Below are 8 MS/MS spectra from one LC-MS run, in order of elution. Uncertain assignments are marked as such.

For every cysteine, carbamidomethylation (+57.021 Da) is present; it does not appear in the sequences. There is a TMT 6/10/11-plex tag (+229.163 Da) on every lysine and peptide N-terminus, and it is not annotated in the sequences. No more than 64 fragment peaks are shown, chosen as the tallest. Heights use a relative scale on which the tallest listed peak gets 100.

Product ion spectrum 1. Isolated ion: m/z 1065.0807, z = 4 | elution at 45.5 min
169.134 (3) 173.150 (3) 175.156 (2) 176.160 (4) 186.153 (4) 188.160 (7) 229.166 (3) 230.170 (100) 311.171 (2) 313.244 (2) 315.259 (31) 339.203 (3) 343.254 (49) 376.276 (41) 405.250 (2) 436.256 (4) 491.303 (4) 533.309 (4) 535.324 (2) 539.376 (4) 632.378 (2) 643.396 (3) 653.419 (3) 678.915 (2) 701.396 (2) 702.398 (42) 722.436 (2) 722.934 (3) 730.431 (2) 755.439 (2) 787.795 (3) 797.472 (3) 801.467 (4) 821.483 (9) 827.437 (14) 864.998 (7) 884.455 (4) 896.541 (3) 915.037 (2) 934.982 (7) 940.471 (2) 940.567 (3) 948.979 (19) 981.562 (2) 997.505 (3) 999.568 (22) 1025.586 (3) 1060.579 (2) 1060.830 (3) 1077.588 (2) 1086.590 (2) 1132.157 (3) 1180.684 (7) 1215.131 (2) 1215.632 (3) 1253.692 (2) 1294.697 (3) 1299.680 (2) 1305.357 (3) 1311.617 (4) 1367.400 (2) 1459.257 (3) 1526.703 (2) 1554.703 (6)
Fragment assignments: intact tag = 230.170, b1 = 343.254, y4 = 702.398, y1 = 376.276, a1 = 315.259, y7 = 999.568, b15^2+ = 948.979, b13^2+ = 827.437, y11^2+ = 821.483, y12^2+ = 864.998, y18^2+ = 1180.684, b3 = 539.376, internal PPLQ = 436.256, y5 = 801.467, internal PPPLQ = 533.309, b14^2+ = 884.455, y2 = 491.303, b20^2+ M+1 = 1215.632, b16^2+ = 997.505, b4 = 653.419, y9^2+ M+1 = 722.934, b8 = 1025.586, internal PLQ = 339.203, b6 = 797.472, parent-NH3^4+ M+1 = 1060.830, internal PTSK = 643.396, b7 = 896.541, y32^3+ = 1305.357, y17^2+ = 1132.157, internal PPPLQV = 632.378, parent-NH3^4+ = 1060.579, y8^2+ = 678.915, y7-H2O = 981.562, b26^3+ = 1086.590, internal PVN = 311.171, y9^2+ = 722.436, internal PPPL = 405.250, b20^2+ = 1215.131, b10 = 1253.692, internal PPLQV = 535.324, b15-NH3^2+ = 940.471
Proposed sequence: LPVNSGVEVEREDNEPPPLQVSPTSKPTVPNDK as its M+1 isotope (confidence 0.99)
Mods: only the fixed ones
Source protein: Cardiomyopathy-associated protein 5 (Cmya5, Q70KF4)
Location: 1590-1622
Measured neutral mass: 4256.294 Da (M+1 peak)

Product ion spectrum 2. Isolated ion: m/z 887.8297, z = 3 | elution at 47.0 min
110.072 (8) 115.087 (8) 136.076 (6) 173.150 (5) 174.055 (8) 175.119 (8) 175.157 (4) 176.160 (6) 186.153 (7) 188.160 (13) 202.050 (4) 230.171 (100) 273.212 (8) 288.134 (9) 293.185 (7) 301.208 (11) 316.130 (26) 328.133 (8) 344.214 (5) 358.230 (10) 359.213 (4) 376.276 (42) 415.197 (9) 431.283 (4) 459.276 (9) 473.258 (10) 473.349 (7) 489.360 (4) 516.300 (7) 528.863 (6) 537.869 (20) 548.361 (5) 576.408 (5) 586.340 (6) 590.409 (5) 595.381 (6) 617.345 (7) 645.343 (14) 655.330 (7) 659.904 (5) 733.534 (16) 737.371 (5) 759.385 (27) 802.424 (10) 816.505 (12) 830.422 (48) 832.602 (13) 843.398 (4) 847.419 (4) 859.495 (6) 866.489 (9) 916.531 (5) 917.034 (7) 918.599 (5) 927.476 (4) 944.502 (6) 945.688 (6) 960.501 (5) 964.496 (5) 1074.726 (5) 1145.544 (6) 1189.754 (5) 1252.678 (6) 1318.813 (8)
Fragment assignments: intact tag = 230.171, b7 = 830.422, y1 = 376.276, b6 = 759.385, internal PW[Dioxidation] = 316.130, y5^2+ = 537.869, y2 = 733.534, b5 = 645.343, y3 = 832.602, b1 = 301.208, a7 = 802.424, b2 = 358.230, b3 = 459.276, internal PW[Dioxidation]V = 415.197, internal PW[Dioxidation]-CO = 288.134, y7 = 1318.813, a1 = 273.212, y4^2+ = 473.349, b4 = 516.300, y11^2+ M+1 = 917.034, a5 = 617.345, y6^2+ = 595.381, y5-H2O^2+ = 528.863, y10-NH3^2+ = 859.495, b9 = 1145.544, y4 = 945.688, y11^2+ = 916.531, y7^2+ = 659.904, y5 = 1074.726, y6 = 1189.754, b8 = 927.476, a3 = 431.283
Proposed sequence: AGTGENAPW[Dioxidation]VVEDELVKK (confidence 0.90)
Mods: dioxidation on W9
Mass error: +1.6 ppm
Source protein: Tyrosine-protein kinase BAZ1B (Baz1b, Q9Z277)
Location: 264-281
Measured neutral mass: 2660.467 Da

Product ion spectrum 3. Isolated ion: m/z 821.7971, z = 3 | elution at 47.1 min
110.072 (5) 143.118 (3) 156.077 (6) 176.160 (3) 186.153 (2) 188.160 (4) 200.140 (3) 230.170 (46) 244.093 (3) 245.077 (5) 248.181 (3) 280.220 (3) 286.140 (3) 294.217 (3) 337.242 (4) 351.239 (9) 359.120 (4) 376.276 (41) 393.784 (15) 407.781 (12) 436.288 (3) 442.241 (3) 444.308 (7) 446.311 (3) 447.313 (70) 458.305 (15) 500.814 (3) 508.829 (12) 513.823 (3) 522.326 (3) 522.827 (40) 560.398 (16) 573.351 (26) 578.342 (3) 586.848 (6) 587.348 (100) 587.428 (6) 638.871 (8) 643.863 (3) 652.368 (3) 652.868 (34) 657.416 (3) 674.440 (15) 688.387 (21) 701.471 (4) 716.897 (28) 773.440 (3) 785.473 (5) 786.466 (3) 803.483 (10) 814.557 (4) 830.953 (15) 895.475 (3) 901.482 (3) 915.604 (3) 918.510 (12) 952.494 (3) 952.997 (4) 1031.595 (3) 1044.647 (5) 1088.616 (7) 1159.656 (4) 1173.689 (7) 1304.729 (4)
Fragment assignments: b6^2+ = 587.348, y2 = 447.313, intact tag = 230.170, y1 = 376.276, b5^2+ = 522.827, b7^2+ = 652.868, b9^2+ = 716.897, b8^2+ = 688.387, y3 = 560.398, b4^2+ = 458.305, b11^2+ = 830.953, y4 = 674.440, y6 = 918.510, b3^2+ = 407.781, y5 = 803.483, b2^2+ = 351.239, b6 = 1173.689, y8 = 1088.616, b1 = 587.428, y5-H2O = 785.473, b5 = 1044.647, internal DE = 245.077, b13^2+ M+1 = 952.997, b2 = 701.471, internal DEN = 359.120, b3 = 814.557, y9 = 1159.656, b7 = 1304.729, b6-H2O^2+ = 578.342, b12^2+ = 895.475, b4 = 915.604, b10^2+ = 773.440, y6-NH3 = 901.482, internal EN = 244.093, internal GLD = 286.140, b13^2+ = 952.494, b7-H2O^2+ = 643.863, y7 = 1031.595, y4-NH3 = 657.416, b5-H2O^2+ = 513.823, b1^2+ = 294.217
Proposed sequence: KNLTEEMAGLDENIAK (confidence 0.99)
Mods: only the fixed ones
Mass error: +1.4 ppm
Measured neutral mass: 2462.369 Da

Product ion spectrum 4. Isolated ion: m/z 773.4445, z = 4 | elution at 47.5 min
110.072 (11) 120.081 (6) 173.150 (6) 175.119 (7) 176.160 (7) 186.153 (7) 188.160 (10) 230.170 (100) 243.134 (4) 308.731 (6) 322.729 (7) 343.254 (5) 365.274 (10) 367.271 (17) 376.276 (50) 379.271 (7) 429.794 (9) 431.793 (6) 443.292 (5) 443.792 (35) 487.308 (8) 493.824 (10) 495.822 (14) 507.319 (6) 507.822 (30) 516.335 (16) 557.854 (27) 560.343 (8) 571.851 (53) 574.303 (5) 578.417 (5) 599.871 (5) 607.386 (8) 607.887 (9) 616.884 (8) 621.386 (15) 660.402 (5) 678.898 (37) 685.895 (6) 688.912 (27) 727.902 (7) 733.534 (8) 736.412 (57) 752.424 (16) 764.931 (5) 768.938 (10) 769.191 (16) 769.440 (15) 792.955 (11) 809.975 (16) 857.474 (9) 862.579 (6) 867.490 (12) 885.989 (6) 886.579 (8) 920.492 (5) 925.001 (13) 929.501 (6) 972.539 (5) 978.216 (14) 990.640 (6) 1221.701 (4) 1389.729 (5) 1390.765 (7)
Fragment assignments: intact tag = 230.170, y1 = 376.276, y2^2+ = 367.271, parent-NH3^4+ M+1 = 769.191, b5 = 752.424, parent-NH3^4+ M+2 = 769.440, y5^2+ = 495.822, immonium H = 110.072, parent-NH3^4+ = 768.938, y7-H2O^2+ = 607.887, y7^2+ = 616.884, y2 = 733.534, y5-NH3^2+ = 487.308, y5 = 990.640, y3 = 862.579, y3^2+ = 431.793, b12^2+ = 885.989, b13^2+ = 929.501, b13-H2O^2+ = 920.492, y8^2+ = 660.402
Proposed sequence: AHSNILKTAM[Oxidation]DNSEIAGEKK as its M+1 isotope (confidence 0.80)
Measured neutral mass: 3089.749 Da (M+1 peak)

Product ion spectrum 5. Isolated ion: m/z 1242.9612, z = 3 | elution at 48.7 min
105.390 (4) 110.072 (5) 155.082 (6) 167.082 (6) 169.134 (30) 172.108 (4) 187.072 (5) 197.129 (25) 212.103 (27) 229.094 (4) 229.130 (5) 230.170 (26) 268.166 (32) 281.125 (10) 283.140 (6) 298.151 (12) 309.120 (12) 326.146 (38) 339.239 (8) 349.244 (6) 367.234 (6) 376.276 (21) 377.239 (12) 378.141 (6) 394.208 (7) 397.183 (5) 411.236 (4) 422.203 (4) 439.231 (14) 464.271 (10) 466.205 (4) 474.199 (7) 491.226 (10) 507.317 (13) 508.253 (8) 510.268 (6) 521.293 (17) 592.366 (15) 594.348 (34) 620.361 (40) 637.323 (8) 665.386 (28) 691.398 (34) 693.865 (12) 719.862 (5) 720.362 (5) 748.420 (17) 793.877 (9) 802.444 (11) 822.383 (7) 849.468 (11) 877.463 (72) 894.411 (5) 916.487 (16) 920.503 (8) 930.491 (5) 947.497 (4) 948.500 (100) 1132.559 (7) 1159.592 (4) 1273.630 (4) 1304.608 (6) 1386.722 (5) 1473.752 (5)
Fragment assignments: b8 = 948.500, b7 = 877.463, b4 = 620.361, internal PNN = 326.146, b5 = 691.398, y3 = 594.348, internal PVA = 268.166, internal VP-CO = 169.134, y4 = 665.386, internal PN = 212.103, intact tag = 230.170, internal VP = 197.129, y1 = 376.276, b6 = 748.420, b3 = 521.293, y6 = 916.487, a4 = 592.366, internal PNNL = 439.231, y2 = 507.317, b1 = 377.239, y5 = 802.444, a7 = 849.468, b2 = 464.271, y13^2+ = 793.877, a8 = 920.503, y8 = 1132.559, y14^2+ = 822.383, internal GP = 155.082, internal VPVA = 367.234, y10 = 1304.608, internal APN = 283.140, a1 = 349.244, b8-H2O = 930.491, y16^2+ = 894.411, internal APNN = 397.183, immonium H = 110.072, internal GE = 187.072, b12 = 1386.722, b13 = 1473.752, b11 = 1273.630, b10 = 1159.592, internal NN = 229.094
Proposed sequence: FSGVAGEAPNNLSVPVAVGSGPGQGDTDNHASMK as its M+1 isotope (confidence 0.99)
Mods: only the fixed ones
Source protein: FH1/FH2 domain-containing protein 1 (Fhod1, Q6P9Q4)
Location: 1053-1086
Measured neutral mass: 3725.862 Da (M+1 peak)

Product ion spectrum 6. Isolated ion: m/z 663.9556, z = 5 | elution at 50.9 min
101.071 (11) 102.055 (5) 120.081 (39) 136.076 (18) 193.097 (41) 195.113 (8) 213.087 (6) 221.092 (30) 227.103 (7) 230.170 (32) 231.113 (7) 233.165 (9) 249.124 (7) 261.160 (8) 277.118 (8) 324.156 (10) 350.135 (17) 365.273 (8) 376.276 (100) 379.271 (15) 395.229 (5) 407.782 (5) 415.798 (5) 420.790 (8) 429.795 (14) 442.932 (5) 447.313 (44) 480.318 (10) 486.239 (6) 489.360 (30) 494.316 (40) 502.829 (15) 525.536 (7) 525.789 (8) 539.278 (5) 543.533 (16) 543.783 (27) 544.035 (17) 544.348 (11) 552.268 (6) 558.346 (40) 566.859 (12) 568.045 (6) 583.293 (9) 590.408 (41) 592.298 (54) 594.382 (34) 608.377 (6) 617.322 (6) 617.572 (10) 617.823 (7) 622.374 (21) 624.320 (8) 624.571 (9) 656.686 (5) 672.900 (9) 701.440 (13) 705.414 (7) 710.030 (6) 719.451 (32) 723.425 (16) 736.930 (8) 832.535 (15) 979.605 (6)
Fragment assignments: y1 = 376.276, y8^2+ = 592.298, y2 = 447.313, b5^2+ = 494.316, b6^2+ = 558.346, immonium F = 120.081, y3 = 594.382, intact tag = 230.170, b7^2+ = 622.374, y4 = 723.425, b3^2+ = 379.271, b4^2+ = 429.795, immonium Q = 101.071, y8-H2O^2+ = 583.293, b8^2+ = 672.900, b9^2+ = 736.930, internal PP = 195.113, internal EF = 277.118, b4-H2O^2+ = 420.790, internal FT-H2O = 231.113, internal FT = 249.124, y4-H2O = 705.414, y6-H2O^2+ = 486.239, internal PD = 213.087, immonium E = 102.055
Proposed sequence: KGLTEQQTQFTSLPDPPEVEFAK plus a potassium ion in place of a proton (+37.956 Da), site not determined (confidence 0.90)
Measured neutral mass: 3314.742 Da

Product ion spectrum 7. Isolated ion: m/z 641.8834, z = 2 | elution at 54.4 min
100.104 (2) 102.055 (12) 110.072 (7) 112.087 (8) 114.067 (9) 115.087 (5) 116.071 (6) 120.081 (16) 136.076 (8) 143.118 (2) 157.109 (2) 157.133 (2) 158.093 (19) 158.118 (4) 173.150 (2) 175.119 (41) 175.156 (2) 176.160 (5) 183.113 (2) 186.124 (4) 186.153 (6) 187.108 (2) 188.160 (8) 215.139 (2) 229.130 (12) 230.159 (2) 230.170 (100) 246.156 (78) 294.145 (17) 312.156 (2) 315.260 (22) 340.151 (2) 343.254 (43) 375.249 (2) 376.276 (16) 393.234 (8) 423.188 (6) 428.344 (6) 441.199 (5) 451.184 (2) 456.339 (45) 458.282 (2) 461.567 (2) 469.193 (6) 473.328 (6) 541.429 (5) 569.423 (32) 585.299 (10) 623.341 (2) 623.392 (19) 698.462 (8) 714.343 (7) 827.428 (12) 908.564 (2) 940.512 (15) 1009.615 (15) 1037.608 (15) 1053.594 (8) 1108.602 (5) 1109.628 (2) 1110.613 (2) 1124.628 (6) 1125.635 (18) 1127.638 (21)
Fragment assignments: intact tag = 230.170, y2 = 246.156, b2 = 456.339, b1 = 343.254, y1 = 175.119, b3 = 569.423, a1 = 315.260, y1-NH3 = 158.093, y8 = 940.512, a7 = 1009.615, b7 = 1037.608, y2-NH3 = 229.130, immonium E = 102.055, y7 = 827.428, y5 = 585.299, immonium R-NH3 = 112.087, b4 = 698.462, y6 = 714.343, internal ED[Dehydrated]LE = 469.193, a2 = 428.344, a3 = 541.429, internal IED[Dehydrated] = 340.151, y1-H2O = 157.109, b6 = 908.564
Proposed sequence: LLIED[Dehydrated]LEAR (confidence 0.85)
Mods: dehydration on D5
Mass error: +2.1 ppm
Source protein: NADH dehydrogenase [ubiquinone] 1 alpha subcomplex subunit 13 (Ndufa13, Q9ERS2)
Location: 60-68
Measured neutral mass: 1281.752 Da

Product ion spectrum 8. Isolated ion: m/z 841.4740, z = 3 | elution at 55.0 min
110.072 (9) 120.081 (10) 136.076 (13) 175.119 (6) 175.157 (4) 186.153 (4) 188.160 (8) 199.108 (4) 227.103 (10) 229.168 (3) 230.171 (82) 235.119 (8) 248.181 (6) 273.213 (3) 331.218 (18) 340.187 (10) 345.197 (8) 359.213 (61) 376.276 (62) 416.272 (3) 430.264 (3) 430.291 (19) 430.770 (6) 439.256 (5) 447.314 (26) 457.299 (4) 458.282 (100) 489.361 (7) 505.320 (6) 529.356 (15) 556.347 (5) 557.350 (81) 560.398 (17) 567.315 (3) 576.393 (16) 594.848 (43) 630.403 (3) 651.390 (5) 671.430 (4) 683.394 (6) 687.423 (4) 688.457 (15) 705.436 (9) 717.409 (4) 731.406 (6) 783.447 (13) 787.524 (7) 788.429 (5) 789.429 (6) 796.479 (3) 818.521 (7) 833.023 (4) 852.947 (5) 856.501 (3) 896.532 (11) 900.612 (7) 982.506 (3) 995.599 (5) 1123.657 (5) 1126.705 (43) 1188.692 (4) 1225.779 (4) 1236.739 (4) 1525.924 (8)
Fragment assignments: intact tag = 230.171, y1 = 376.276, b1 = 359.213, b6^2+ = 594.848, a1 = 331.218, y3 = 576.393, y4 = 705.436, y2 = 489.361, y5 = 818.521, b8^2+ = 731.406, b10^2+ = 852.947, b7^2+ = 651.390, b9^2+ = 788.429, y4-H2O = 687.423, b6 = 1188.692
Proposed sequence: EKE[Methyl]ITDLCNELESLK (confidence 0.80); or EKEITD[Methyl]LCNELESLK (confidence 0.05)
Same sequence; the site is what is uncertain.
Measured neutral mass: 2521.400 Da

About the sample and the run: The sample comes from Mus musculus. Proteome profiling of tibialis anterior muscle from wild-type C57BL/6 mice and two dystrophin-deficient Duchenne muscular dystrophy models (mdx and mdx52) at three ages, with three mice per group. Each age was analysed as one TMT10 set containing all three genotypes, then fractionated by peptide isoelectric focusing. Experimental condition: strain: C57BL/6 background; material: tibialis anterior muscle; health: mixed: healthy and Duchenne muscular dystrophy models; multiplexed genotypes: wild type, mdx, mdx52 (3 mice each); fraction: IEF fraction 47. The peptides come from proteins digested with trypsin. For these measurements the instrument was Q Exactive and fragmentation was done by HCD.